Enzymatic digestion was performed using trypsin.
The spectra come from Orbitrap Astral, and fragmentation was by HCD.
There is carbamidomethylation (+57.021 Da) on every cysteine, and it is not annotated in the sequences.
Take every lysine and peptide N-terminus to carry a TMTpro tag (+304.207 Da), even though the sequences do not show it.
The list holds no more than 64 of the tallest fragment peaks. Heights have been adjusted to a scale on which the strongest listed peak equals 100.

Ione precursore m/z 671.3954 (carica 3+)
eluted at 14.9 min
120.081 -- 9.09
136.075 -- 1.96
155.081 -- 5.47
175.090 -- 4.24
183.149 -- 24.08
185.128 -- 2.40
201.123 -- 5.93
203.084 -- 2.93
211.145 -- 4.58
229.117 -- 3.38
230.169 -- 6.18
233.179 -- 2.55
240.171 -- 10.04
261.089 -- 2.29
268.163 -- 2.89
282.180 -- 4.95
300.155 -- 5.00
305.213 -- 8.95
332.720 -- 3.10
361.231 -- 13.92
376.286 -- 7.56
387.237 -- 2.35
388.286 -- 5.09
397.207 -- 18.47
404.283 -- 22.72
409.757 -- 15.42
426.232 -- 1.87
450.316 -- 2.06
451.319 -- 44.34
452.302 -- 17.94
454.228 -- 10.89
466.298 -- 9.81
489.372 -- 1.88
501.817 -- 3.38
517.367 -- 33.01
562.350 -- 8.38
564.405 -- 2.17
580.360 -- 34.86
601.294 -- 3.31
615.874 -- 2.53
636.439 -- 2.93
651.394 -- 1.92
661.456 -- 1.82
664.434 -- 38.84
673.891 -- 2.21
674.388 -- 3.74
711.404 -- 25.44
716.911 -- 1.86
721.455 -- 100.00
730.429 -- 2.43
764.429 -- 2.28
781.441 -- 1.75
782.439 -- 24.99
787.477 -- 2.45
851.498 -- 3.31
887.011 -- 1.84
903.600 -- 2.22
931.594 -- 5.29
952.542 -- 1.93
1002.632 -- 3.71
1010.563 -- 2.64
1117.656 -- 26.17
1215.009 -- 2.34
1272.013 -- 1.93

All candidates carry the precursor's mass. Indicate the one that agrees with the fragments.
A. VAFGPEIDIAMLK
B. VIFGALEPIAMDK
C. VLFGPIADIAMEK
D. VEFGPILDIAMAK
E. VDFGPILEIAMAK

C, VLFGPIADIAMEK. Compare the matched b and y ions: 3 for A, 5 for B, 11 for C, 3 for D and 2 for E.

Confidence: 99%
Fragment ions: y(1) (451.319); y(2) (580.360); y(3) (711.404); y(4) (782.439); b(1) (404.283); b(2) (517.367); b(3) (664.434); b(4) (721.455); b(6) (931.594); b(7) (1002.632); b(8) (1117.656); y(2)-H2O (562.350); y(4)-H2O (764.429); a(1) (376.286); a(2) (489.372); a(3) (636.439); a(6) (903.600); int. GP (155.081); int. AM-CO (175.090); int. PI-CO (183.149); int. IA (185.128); int. DI-CO (201.123); int. AM (203.084); int. PI (211.145); int. DI (229.117); int. ME (261.089); int. GPI (268.163); int. PIA (282.180); int. IAD (300.155); int. PIAD (397.207); imm F (120.081); intact tag (305.213)